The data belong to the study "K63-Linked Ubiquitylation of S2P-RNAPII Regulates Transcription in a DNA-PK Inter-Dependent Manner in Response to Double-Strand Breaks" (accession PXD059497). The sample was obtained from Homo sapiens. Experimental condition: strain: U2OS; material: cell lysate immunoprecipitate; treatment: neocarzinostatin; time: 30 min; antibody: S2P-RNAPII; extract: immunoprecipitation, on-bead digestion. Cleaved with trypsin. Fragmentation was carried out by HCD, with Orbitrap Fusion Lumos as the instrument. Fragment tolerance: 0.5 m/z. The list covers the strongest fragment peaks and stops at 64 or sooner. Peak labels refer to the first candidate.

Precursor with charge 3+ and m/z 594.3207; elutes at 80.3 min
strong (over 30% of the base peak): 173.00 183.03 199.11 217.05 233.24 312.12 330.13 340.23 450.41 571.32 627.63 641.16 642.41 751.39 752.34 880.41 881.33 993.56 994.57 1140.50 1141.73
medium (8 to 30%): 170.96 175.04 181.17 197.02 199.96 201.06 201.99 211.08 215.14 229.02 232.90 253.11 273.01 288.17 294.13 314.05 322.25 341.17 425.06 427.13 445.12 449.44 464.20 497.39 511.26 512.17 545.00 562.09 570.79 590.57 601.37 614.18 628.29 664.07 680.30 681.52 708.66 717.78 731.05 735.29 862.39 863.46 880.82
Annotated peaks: y1 (175.04) | y2 (322.25) | y3 (450.41) | y5 (680.30) | y6 (751.39) | y7 (880.41) | y8 (993.56) | y8^2 (497.39) | y9 (1140.50) | y9^2 (570.79) | y10^2 (627.63) | y12^2 (735.29) | b2 (199.11) | b3 (312.12) | y7-18 (862.39) | b3-18 or y7^3 (294.13) | y7-18 isotope (863.46) | y8 isotope (994.57)
ID: TPIESLFIEATEKFR
Estimated probability: 0.99
PTMs: none
Backbone bonds with an ion: 11 of 14
Protein: Unconventional myosin-IXb (MYO9B, Q13459)
Position in protein: 1530-1544
Taxon: Homo sapiens
Residues whose order the peaks leave open: T1-P2, E4-S5, T11-E12